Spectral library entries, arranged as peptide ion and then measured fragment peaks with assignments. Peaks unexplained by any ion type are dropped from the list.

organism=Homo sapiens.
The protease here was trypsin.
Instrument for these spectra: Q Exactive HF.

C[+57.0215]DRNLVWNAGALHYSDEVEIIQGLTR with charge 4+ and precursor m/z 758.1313
215.139	310	int(LT)
259.141	102	y2-NH3
276.168	88	y2
278.664	79	y5-H2O^2+
299.173	73	int(IQG)
301.130	94	int(WN)
446.273	651	y4
546.212	74	b4
556.321	93	y5-H2O
557.305	196	y5-NH3
574.332	788	y5
659.294	192	b5
687.417	690	y6
754.365	248	b13^2+
800.502	298	y7
835.897	112	b14^2+
928.416	79	b16-NH3^2+
929.539	263	y8
936.926	305	b16^2+
944.441	185	b7
992.938	85	b17-NH3^2+
1001.448	593	b17^2+
1050.983	216	b18^2+
1058.474	121	b8
1115.503	403	b19^2+
1129.527	74	b9
1186.539	989	b10
1187.541	999	b10 M+1
1257.579	123	b11
1342.676	136	y12-NH3
1370.663	303	b12
1507.719	70	b13
Match confidence: 99%